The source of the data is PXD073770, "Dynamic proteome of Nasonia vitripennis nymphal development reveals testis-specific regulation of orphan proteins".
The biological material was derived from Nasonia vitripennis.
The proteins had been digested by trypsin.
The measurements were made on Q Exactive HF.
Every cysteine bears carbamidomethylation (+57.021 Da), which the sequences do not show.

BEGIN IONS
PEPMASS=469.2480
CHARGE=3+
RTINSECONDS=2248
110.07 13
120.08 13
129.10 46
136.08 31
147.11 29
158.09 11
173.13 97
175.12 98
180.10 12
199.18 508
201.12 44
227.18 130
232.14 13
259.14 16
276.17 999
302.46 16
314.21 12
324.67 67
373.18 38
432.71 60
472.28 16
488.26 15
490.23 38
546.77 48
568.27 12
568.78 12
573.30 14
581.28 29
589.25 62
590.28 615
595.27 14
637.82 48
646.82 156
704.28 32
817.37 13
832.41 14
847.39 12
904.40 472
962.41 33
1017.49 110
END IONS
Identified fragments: {"y1": 175.12, "y2": 276.17, "y5 2+": 324.67, "y7 2+": 432.71, "y8 2+": 490.23, "y9 2+": 546.77, "y10 2+": 590.28, "y11 2+": 646.82, "b2": 227.18, "b3": 314.21, "y1-NH3": 158.09, "y2-NH3": 259.14, "y3-H2O": 373.18, "y7-NH3": 847.39, "y8-NH3": 962.41, "y10-H2O 2+": 581.28, "y11-H2O 2+": 637.82, "a2": 199.18, "int LS-CO": 173.13, "int LS": 201.12}
Putative peptide: LLSLDTDRTDTR
Probability: 99%
Elemental formula: C57H100N18O23; Calculated mass: 1404.7209 Da; Mass error: +0.9 ppm; Intensity explained: 76%; Source protein: Regucalcin (100113493, A0A7M7R298); Location: 97-108; Observed mass: 1404.722 Da